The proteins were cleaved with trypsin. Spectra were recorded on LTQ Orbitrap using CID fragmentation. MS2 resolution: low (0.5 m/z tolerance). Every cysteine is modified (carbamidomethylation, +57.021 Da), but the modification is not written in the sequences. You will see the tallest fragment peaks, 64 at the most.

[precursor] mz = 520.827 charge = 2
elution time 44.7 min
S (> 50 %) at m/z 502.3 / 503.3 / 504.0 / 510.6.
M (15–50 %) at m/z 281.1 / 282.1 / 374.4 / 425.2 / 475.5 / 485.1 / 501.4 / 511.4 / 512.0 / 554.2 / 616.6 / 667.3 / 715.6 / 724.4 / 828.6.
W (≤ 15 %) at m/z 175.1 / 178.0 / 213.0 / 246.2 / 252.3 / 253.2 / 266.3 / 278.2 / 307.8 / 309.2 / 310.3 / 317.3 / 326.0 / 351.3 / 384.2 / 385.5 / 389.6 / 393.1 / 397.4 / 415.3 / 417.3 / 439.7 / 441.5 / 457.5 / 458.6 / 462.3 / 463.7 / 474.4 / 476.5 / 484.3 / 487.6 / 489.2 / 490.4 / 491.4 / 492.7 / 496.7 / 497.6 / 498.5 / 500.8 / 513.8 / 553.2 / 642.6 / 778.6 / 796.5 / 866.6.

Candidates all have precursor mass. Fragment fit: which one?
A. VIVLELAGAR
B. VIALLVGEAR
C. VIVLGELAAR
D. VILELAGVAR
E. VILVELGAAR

Candidate E, VILVELGAAR. b and y ions that find a matching peak: 11 for A, 8 for B, 9 for C, 7 for D and 15 for E.

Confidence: 0.99
Fragment assignments:
y1: 175.1
b2: 213.0
y2: 246.2
y3: 317.3
b3: 326.0
y4: 374.4
a4: 397.4
b4: 425.2
p-H2O^2: 512.0
b5: 554.2
y6: 616.6
b6: 667.3
y7: 715.6
b7: 724.4
y8: 828.6
b9: 866.6